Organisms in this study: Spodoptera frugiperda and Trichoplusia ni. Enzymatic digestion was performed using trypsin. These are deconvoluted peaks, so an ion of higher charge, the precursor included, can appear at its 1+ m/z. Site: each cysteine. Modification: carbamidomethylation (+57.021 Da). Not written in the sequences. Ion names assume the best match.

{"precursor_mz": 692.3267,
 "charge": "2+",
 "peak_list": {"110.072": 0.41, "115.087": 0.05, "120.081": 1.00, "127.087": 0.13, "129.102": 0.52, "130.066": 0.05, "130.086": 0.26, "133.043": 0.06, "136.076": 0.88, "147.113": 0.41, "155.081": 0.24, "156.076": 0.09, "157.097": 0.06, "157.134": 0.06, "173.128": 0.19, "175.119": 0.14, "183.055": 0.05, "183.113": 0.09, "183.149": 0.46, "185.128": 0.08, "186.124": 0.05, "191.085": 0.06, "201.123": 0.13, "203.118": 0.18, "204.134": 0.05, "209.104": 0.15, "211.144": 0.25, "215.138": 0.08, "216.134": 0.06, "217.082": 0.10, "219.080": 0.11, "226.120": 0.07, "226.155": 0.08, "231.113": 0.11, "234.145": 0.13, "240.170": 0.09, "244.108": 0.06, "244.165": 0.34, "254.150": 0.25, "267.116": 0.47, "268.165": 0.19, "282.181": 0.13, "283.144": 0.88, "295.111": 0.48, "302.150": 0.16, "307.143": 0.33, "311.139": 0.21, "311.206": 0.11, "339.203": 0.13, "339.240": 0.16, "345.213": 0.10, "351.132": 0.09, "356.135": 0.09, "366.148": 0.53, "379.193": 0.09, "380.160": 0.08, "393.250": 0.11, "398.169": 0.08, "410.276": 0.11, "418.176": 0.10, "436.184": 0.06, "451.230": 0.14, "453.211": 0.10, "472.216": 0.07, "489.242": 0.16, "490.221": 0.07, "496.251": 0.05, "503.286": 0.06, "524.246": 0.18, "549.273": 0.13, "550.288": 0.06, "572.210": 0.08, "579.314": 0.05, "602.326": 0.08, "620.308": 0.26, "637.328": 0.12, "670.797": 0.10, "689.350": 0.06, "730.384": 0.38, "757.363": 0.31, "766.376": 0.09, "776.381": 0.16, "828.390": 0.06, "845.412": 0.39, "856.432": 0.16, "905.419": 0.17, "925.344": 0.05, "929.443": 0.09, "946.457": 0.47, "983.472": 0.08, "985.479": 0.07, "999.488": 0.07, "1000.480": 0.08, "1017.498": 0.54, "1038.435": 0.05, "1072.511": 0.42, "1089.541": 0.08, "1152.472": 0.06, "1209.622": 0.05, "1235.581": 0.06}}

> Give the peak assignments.
y1 +K = 147.113 | y2 +P = 244.165 | y3 +T = 345.213 | y5 +AS = 503.286 | y7 +GE = 689.350 | y8 +S = 776.381 | y9 +E = 905.419 | y9^2+ = 453.211 | y11 +AL = 1089.541 | b2 +M[Oxidation]F = 295.111 | b3 +A = 366.148 | y1-18 = 129.102 | y1-17 = 130.086 | y2-18 = 226.155 | y11-17 = 1072.511 | b2-64 = 231.113 | b3-64 = 302.150 | a2 = 267.116 | imm(F) = 120.081

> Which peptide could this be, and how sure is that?
1. M[Oxidation]FALESGEASTPK | 0.98
Likely co-fragmented peptide: FYSEVHALECK, 2+, precursor 691.82. Ions: y2 = 307.143 | b2 = 311.139 | b3 = 398.169 | y3 = 436.184 | y4 = 549.273 | y5 = 620.308 | y6 = 757.363 | y7 = 856.432 | y8 = 985.479